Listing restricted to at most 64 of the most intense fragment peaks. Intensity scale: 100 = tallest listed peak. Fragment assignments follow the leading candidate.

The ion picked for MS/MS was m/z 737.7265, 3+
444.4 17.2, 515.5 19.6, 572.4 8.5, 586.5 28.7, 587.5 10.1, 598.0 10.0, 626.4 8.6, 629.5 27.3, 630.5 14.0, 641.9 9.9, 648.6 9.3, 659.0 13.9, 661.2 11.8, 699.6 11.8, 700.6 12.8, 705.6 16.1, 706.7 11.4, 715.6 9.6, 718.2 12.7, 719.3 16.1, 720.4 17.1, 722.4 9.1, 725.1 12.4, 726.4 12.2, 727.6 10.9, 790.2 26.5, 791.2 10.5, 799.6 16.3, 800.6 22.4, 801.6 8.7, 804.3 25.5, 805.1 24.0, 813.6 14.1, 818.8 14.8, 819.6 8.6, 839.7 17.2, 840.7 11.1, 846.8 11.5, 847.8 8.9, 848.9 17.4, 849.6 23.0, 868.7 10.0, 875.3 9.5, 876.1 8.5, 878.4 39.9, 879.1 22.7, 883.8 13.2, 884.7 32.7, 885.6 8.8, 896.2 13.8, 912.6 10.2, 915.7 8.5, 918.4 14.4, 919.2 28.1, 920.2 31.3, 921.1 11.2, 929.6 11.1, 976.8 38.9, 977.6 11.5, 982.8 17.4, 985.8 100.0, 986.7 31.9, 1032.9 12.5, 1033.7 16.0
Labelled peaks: 444.4: y_4; 515.5: y_5; 586.5: y_6; 587.5: y_6 iso1; 626.4: b_6; 641.9: b_12++; 699.6: y_7; 700.6: y_13++; 800.6: y_8; 801.6: y_8 iso1; 813.6: b_15++; 884.7: b_17++; 920.2: b_18++; 929.6: y_9; 976.8: b_19++; 985.8: y_19++
Interpretation: IQPSAEGEELDLETLAAALLK (confidence 90%)
Modified residues: none
Monoisotopic mass: 2210.1682 Da
Explained intensity: 34%
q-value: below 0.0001
Neutral mass: 2210.158 Da

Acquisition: Proteins were digested with trypsin. Instrument | LTQ Orbitrap Velos. Fragment tolerance: 0.5 m/z.